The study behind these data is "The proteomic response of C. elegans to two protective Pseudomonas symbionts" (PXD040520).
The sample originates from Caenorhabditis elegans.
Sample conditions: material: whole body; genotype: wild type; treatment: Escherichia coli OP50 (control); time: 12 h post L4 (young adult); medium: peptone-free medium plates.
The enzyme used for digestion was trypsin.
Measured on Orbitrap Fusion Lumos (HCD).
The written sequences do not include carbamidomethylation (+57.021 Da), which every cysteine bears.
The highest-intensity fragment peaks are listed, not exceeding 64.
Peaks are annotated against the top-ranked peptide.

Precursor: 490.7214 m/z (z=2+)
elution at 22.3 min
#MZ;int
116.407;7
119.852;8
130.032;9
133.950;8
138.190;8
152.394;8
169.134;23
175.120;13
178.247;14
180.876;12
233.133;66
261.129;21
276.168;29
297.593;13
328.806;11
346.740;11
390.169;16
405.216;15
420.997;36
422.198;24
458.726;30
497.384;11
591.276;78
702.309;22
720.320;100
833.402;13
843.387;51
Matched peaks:
y1 175.12
a2 233.13
b2 261.13
y2 276.17
b3 390.17
y3 405.22
precursor-CH4SO++ 458.73
y5 591.28
y6-H2O 702.31
y6 720.32
y7 833.40
ID: M(+15.99)LEGEETR, 99%
Mods: oxidation on M1; Molecular formula: C38H65N11O17S; Monoisotopic mass: 979.4281 Da; Intensity explained: 61%; Cleavages seen: 6 of 7; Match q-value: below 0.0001; From protein: Intermediate filament protein ifb-1 (ifb-1, Q19289); Residues: 425-432; Taxon: Caenorhabditis elegans; Observed mass: 979.428 Da